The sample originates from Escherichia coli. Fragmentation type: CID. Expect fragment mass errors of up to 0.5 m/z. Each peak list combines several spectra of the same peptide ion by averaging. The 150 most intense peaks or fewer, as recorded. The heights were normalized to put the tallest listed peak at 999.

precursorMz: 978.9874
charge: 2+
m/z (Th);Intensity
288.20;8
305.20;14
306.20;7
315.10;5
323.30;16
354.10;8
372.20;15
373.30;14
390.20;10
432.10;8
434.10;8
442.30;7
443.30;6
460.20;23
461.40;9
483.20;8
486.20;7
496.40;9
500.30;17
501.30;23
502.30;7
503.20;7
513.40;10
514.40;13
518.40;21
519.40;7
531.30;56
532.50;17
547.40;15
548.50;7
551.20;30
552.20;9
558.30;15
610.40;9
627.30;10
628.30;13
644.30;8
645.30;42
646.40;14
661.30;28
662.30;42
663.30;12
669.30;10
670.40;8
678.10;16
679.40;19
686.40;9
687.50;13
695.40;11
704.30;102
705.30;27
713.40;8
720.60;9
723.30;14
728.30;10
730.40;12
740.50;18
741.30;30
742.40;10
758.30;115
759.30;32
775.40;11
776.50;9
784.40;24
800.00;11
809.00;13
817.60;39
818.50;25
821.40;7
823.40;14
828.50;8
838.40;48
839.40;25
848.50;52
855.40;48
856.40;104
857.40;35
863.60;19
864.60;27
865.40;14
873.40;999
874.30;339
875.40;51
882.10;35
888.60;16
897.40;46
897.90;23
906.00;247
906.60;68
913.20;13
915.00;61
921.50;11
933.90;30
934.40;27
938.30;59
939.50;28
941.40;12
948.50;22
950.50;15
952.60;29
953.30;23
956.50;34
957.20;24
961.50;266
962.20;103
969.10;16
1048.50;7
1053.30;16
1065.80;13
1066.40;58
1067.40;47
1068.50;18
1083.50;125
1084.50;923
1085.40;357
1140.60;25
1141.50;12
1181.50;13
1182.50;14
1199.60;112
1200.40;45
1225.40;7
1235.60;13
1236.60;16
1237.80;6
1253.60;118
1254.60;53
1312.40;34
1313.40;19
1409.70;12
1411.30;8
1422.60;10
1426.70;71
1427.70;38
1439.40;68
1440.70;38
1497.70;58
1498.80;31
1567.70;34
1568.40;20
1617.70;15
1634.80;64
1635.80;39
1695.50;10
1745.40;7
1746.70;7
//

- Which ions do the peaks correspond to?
  b4+ 460.20
b4+ 13C 461.40
b5+ 531.30
b6+ 645.30
b6+ 13C 646.40
y5+ 704.30
y5+ 13C 705.30
b7-NH3+ 741.30
b7-NH3+ 13C 742.40
b7+ 758.30
b7+ 13C 759.30
b8-H2O+ 855.40
y7-H2O+ or b8-NH3+ 856.40
b8+ 873.40
b8+ 13C 874.30
y15++ 882.10
b16++ 906.00
b9-NH3+ 953.30
b10+ 1083.50
y9+ 1084.50
y9+ 13C 1085.40
b11+ 1140.60
b11+ 13C 1141.50
y10+ 1199.60
y10+ 13C 1200.40
b12+ 1253.60
b12+ 13C 1254.60
y12+ 1426.70
y12+ 13C 1427.70
y13+ 1497.70
y13+ 13C 1498.80
b14+ 1567.70
y14+ 1634.80
y14+ 13C 1635.80

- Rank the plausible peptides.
  GHQHANLDPLGLWQQDK
Confidence: very high